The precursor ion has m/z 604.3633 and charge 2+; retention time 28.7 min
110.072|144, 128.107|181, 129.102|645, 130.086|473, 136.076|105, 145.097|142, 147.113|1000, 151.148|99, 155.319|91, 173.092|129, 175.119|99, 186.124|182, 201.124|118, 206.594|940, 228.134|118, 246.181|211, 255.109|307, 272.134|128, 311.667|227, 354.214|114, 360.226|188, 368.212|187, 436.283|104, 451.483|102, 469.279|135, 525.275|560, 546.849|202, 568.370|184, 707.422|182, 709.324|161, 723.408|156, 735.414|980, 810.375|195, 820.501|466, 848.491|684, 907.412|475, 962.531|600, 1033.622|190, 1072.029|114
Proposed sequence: DRPVGPLINVK
Assignment confidence: 0.99
Mods: none; Chemical formula: C54H94N16O15; Matched intensity: 63%; Source protein: Probable Brix domain-containing ribosomal biogenesis protein (PF2010, Q8TZI2); Species: Pyrococcus furiosus; Precursor neutral mass: 1206.712 Da; Order not shown by the fragments: P3-G5
Annotated peaks:
110.072|144 <unassigned>, 128.107|181 <unassigned>, 129.102|645 <y1-H2O+>, 130.086|473 <y1-NH3+>, 136.076|105 <unassigned>, 145.097|142 <unassigned>, 147.113|1000 <y1+>, 151.148|99 <unassigned>, 155.319|91 <unassigned>, 173.092|129 <unassigned>, 175.119|99 <unassigned>, 186.124|182 <unassigned>, 201.124|118 <unassigned>, 206.594|940 <unassigned>, 228.134|118 <int IN>, 246.181|211 <y2+>, 255.109|307 <b2-NH3+>, 272.134|128 <b2+>, 311.667|227 <b6++>, 354.214|114 <unassigned>, 360.226|188 <y3+>, 368.212|187 <b7++>, 436.283|104 <unassigned>, 451.483|102 <unassigned>, 469.279|135 <unassigned>, 525.275|560 <b5+>, 546.849|202 <y10++>, 568.370|184 <unassigned>, 707.422|182 <a7+>, 709.324|161 <unassigned>, 723.408|156 <unassigned>, 735.414|980 <b7+>, 810.375|195 <unassigned>, 820.501|466 <a8+>, 848.491|684 <b8+>, 907.412|475 <unassigned>, 962.531|600 <b9+>, 1033.622|190 <unassigned>, 1072.029|114 <unassigned>

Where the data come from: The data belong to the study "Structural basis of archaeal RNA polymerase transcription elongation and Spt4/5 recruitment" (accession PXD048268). Biological source: Pyrococcus furiosus. Sample details: strain: HisOnly; material: His-tag affinity eluate from cell lysate; genotype: plasmid expressing 6xHis-tag only; treatment: pulldown bait: His-tag only (control); time: 12 hours growth; medium: half-strength SME with yeast extract, peptone, pyruvate; setting: 95 °C, anaerobic. Protein cleavage by trypsin. The instrument in this experiment was Q Exactive HF.